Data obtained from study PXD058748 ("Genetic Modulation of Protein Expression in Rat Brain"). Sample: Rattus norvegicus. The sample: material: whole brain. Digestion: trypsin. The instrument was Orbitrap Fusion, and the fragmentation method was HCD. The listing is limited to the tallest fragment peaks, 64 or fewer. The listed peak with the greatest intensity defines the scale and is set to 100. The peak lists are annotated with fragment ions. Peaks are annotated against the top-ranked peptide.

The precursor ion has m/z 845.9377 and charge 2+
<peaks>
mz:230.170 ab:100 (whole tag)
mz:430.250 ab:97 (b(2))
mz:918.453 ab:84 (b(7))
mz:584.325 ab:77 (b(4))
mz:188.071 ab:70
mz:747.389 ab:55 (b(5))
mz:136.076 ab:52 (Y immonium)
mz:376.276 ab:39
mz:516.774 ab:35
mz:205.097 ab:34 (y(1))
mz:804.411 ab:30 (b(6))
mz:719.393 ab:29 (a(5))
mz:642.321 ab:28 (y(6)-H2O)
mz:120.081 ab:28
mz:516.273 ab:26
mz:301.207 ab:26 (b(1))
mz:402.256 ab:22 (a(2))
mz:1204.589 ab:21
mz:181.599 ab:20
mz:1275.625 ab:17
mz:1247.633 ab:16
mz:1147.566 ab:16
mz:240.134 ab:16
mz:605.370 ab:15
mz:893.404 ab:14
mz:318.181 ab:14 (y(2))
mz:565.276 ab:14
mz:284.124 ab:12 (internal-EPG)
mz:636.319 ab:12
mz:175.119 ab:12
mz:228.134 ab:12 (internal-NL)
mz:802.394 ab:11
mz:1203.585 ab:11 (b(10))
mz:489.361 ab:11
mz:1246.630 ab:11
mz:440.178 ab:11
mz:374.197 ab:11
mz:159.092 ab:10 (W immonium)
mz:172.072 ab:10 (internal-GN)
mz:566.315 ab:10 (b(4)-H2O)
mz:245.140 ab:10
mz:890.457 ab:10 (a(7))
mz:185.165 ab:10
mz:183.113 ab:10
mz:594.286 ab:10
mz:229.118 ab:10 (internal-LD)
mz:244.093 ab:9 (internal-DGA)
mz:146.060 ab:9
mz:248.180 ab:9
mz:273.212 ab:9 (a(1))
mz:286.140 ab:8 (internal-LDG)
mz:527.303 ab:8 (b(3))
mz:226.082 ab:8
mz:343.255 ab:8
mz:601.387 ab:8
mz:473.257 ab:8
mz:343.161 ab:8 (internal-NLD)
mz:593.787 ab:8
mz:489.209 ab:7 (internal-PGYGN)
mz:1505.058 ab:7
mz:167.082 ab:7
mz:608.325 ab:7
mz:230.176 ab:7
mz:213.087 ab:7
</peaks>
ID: [TMT6plex]-AEPGYGNLDGAVLW (0.99)
Molecular formula: C75[13C]4H116N17[15N]O23 | Calculated mass: 1689.8565 Da | Intensity explained: 58% | Bond coverage: 10 of 13 | Protein: Oxysterol-binding protein (Osbpl7, A0ABK0L2K0) | Protein positions: 824-837 | Measured neutral mass: 1689.861 Da